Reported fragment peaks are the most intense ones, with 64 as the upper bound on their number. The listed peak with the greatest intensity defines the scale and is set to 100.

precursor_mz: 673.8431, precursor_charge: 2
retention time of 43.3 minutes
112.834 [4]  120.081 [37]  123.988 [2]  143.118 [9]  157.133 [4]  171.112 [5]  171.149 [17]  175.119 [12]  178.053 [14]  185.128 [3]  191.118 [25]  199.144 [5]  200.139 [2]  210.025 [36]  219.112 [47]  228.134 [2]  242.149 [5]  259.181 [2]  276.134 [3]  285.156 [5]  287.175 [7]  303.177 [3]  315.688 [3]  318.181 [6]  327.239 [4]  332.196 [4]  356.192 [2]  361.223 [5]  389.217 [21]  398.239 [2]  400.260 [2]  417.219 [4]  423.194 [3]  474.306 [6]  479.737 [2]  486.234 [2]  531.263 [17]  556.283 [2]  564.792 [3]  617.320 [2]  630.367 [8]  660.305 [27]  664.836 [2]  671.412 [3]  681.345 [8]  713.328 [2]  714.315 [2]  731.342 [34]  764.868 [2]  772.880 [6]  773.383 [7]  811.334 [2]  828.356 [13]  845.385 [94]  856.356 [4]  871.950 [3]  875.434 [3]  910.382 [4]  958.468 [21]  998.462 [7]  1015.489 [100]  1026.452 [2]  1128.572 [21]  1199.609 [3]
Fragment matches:
mz,ion
175.119,y1 +R
303.177,y2 +Q
417.219,y3 +N
531.263,y4 +N
660.305,y5 +E
731.342,y6 +A
845.385,y7 +N
423.194,y7(2+)
958.468,y8 +I
479.737,y8(2+)
1015.489,y9 +G
1128.572,y10 +I
564.792,y10(2+)
1199.609,y11 +A
219.112,b2 +FA
332.196,b3 +I
389.217,b4 +G
713.328,y6-H2O
714.315,y6-NH3
828.356,y7-NH3
998.462,y9-NH3
191.118,a2
361.223,a4
664.836,p-H2O(2+)
143.118,internal IG-CO
157.133,internal AI-CO
171.112,internal IG
185.128,internal AI
200.139,internal IN-CO
228.134,internal IN
242.149,internal AIG
285.156,internal GIN
356.192,internal GINA
398.239,internal IGIN
120.081,imm F
Peptide candidates:
1. FAIGINAENNQR - almost certain, 99%
Modifications: none; Calculated mass: 1345.6739 Da; Error: -1.6 ppm; Intensity explained: 76%; Bond coverage: 11 of 11; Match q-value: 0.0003; Measured neutral mass: 1345.672 Da; Residues the ladder does not order: none

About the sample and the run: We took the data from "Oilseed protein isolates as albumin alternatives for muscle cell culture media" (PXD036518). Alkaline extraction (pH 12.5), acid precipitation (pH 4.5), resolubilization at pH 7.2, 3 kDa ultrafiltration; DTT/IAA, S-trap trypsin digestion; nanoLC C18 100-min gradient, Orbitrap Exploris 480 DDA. The sample: organism: Glycine max; material: soybean protein isolate; extract: alkaline extraction, acid precipitation, soluble at pH 7.2, ultrafiltration 3 kDa. Cleavage enzyme: trypsin. Instrument = Orbitrap Exploris 480; fragmentation = HCD.